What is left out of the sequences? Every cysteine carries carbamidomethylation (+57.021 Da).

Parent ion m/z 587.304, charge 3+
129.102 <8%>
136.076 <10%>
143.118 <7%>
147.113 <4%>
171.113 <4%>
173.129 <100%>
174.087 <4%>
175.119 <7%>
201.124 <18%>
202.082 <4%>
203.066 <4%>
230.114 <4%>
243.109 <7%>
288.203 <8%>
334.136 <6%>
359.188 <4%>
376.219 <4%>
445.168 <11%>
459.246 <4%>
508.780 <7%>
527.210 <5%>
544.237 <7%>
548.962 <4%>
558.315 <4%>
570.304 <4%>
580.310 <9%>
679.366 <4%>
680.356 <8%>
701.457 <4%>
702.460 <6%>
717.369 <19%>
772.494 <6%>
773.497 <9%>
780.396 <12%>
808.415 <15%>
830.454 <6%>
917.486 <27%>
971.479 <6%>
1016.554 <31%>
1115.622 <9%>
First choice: SISDNQVVSIHYELR
P(correct): 99%
Could also be: none in contention
Modified residues: none
Formula: C76H122N22O26
Share of listed intensity explained: 72%
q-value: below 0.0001
Organism: Sulfurospirillum multivorans
Stretches of unproven order: S1-I2, S3-D4, N5-Q6, Y12-E13
Fragment assignments:
ion	m/z
Imm-Y	136.076
a2	173.129
y1	175.119
b2	201.124
internal SD	203.066
internal NQ	243.109
y2	288.203
y5++	359.188
internal SDNQ	445.168
y7++	459.246
y8++	508.780
y9++	558.315
y4	580.310
y11++	679.366
y5	717.369
y13++	780.396
y6	830.454
y7	917.486
y8	1016.554
y9	1115.622

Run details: Species listed for the study: Sulfurospirillum multivorans and Sulfurospirillum cavolei NBRC 109482. Cleavage enzyme: trypsin. MS/MS on Orbitrap Fusion, fragmentation by HCD.